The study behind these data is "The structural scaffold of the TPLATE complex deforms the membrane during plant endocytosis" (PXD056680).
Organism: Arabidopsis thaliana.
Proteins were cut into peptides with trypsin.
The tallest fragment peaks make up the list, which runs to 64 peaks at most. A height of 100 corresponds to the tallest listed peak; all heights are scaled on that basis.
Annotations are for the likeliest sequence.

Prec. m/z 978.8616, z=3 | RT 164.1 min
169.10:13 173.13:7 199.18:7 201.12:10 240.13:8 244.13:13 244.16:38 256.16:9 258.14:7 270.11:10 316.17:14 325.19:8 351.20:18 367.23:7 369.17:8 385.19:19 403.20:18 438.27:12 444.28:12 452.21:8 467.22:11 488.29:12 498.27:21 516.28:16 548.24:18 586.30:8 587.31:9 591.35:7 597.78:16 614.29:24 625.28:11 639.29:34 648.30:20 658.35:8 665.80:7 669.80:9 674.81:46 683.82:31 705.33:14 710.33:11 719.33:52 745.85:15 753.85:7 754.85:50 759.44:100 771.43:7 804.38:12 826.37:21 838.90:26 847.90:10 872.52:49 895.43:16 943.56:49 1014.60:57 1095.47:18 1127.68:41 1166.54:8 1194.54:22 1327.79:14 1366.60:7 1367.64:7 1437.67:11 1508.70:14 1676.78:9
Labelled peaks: 244.16 -> y2 +PK; 444.28 -> y4 +SL; 591.35 -> y5 +F; 759.44 -> y7 +PA; 872.52 -> y8 +L; 943.56 -> y9 +A; 1014.60 -> y10 +A; 1127.68 -> y11 +L; 1327.79 -> y13 +SI; 467.22 -> b4; 614.29 -> b5 +F; 826.37 -> b7 +PD; 1095.47 -> b9 +PD[Carbamidomethyl]; 548.24 -> b9^2; 1194.54 -> b10 +V; 597.78 -> b10^2; 648.30 -> b11^2 +T; 683.82 -> b12^2 +A; 1437.67 -> b13 +A; 719.33 -> b13^2; 1508.70 -> b14 +A; 754.85 -> b14^2; 804.38 -> b15^2 +V; 847.90 -> b16^2 +S; 639.29 -> b11-18^2; 674.81 -> b12-18^2; 710.33 -> b13-18^2; 745.85 -> b14-18^2; 1676.78 -> b16-18; 838.90 -> b16-18^2; 895.43 -> b17-18^2; 586.30 -> a5; 1166.54 -> a10; 169.10 -> internal PA; 173.13 -> internal VT-28; 201.12 -> internal VT; 240.13 -> internal AVS-18; 244.13 -> internal TAA; 256.16 -> internal LAA; 258.14 -> internal AVS; 270.11 -> internal PD[Carbamidomethyl]; 316.17 -> internal PAF; 369.17 -> internal PD[Carbamidomethyl]V; 403.20 -> internal PAFS; 516.28 -> internal PAFSL
Putative peptide: TDLHFPDPD[Carbamidomethyl]VTAAAVSILAALPAFSLPK
Confidence in the match: 0.70